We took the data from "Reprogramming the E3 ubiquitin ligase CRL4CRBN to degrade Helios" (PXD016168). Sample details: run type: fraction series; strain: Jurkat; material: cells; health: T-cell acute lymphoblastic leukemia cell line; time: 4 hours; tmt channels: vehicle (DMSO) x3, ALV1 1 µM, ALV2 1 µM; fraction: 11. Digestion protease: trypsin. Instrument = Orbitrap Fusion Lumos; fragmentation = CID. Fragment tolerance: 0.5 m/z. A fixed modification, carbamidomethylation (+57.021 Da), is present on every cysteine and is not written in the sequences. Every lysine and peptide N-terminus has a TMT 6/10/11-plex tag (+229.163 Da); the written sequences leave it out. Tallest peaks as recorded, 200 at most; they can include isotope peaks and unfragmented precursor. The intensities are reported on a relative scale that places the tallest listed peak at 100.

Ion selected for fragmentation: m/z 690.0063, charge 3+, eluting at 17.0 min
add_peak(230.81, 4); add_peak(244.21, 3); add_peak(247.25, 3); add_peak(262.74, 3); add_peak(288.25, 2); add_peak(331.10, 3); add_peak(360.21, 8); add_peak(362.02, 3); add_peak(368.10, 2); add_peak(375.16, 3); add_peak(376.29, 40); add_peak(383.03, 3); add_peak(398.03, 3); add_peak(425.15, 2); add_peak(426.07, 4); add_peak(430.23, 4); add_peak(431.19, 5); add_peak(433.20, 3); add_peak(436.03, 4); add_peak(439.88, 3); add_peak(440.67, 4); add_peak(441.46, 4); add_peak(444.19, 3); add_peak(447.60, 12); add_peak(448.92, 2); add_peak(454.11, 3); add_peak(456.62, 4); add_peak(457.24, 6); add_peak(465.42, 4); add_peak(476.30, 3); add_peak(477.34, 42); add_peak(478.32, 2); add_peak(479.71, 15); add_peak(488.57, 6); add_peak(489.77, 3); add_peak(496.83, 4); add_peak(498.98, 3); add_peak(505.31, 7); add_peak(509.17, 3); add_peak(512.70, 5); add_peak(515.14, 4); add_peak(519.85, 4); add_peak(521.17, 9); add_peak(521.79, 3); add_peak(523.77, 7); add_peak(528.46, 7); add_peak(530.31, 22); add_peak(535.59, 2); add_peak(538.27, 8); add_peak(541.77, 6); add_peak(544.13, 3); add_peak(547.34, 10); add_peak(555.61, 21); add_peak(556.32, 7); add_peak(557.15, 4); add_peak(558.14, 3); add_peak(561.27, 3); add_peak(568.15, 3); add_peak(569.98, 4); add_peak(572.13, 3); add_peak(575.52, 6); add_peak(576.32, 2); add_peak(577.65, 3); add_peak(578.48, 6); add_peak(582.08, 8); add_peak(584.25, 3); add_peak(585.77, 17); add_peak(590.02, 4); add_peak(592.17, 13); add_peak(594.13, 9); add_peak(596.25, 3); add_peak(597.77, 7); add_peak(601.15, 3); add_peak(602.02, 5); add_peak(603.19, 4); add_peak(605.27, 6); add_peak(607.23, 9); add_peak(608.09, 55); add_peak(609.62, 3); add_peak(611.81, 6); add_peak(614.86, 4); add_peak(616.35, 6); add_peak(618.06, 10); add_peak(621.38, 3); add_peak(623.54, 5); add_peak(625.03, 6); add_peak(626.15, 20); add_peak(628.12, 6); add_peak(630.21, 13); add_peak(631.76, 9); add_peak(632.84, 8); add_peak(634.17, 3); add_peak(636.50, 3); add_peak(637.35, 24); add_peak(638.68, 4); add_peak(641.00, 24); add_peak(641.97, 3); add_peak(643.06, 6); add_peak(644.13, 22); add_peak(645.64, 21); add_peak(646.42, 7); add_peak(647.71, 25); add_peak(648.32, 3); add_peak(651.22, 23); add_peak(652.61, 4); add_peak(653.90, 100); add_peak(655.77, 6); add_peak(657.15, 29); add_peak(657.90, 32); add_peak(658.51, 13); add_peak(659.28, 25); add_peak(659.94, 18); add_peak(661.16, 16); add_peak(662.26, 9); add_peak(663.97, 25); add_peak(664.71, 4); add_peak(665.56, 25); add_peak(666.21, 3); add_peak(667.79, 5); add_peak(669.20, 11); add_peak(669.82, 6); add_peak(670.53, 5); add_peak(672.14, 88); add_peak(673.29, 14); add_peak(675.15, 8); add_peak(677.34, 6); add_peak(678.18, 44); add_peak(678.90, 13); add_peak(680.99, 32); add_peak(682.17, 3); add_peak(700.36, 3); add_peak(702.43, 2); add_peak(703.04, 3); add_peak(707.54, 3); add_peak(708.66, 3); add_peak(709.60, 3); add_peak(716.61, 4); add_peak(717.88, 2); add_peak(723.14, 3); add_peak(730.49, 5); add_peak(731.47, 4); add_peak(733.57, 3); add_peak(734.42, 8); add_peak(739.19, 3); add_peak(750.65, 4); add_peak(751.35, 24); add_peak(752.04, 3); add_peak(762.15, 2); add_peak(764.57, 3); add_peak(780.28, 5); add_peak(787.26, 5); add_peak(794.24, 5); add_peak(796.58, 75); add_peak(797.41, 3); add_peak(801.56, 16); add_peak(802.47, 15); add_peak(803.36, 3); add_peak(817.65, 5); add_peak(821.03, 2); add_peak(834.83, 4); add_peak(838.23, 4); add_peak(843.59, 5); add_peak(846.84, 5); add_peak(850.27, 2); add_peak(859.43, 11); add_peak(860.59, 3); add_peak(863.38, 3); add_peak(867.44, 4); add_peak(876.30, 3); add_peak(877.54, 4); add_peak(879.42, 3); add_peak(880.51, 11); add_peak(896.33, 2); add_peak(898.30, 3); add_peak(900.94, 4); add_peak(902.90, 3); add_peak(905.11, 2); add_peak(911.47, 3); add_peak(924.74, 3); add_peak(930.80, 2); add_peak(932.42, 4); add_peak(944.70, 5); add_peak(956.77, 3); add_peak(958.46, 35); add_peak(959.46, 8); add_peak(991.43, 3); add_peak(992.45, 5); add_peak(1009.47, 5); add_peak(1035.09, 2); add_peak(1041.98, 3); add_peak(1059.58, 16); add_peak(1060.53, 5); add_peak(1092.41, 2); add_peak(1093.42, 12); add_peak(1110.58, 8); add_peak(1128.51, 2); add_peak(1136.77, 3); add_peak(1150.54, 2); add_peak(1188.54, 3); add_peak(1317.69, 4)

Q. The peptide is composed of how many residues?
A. 14 residues in total.

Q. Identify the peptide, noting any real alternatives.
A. SNQENGVTEENCTK (confidence 99%)

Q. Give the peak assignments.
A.
ion	m/z
y1	376.29
b2	431.19
y2	477.34
y2 isotope	478.32
b7^2+	479.71
b8^2+	530.31
y7^2+	555.61
b9-18^2+	585.77
y3	637.35
b10^2+	659.28
y4	751.35
b12^2+	796.58
b6	859.43
b6 isotope	860.59
y5	880.51
b7	958.46
b7 isotope	959.46
y6	1009.47
b8	1059.58
b8 isotope	1060.53
y7	1110.58
b9	1188.54
b10	1317.69